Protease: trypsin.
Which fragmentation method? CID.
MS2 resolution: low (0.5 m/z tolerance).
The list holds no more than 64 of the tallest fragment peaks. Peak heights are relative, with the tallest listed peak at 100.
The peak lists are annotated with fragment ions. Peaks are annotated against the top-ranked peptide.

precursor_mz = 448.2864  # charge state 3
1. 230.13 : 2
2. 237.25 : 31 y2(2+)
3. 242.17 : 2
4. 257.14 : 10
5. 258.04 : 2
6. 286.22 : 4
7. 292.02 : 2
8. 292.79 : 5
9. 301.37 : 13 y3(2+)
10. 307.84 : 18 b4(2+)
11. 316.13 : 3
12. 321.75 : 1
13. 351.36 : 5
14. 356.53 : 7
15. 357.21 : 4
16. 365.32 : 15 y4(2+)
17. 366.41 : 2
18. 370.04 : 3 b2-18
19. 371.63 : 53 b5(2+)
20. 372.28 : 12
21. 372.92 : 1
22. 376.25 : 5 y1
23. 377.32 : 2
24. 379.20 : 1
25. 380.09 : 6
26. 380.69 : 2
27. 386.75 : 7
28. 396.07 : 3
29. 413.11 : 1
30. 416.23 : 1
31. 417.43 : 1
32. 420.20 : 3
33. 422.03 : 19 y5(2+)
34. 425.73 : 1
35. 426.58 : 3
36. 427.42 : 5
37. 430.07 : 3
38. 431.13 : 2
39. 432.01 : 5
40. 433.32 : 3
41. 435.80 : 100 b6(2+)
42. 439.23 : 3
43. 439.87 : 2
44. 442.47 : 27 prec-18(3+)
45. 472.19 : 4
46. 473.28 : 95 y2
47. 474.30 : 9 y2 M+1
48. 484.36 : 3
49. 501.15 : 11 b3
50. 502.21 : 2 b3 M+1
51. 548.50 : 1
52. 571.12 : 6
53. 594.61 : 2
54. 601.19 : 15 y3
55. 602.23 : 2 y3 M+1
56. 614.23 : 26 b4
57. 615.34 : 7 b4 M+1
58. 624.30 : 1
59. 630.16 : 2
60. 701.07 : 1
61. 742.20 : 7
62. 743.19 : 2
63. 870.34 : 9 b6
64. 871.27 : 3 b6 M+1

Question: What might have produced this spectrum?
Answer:
1. [TMT6plex]-SALIQQPK[TMT6plex], 0.95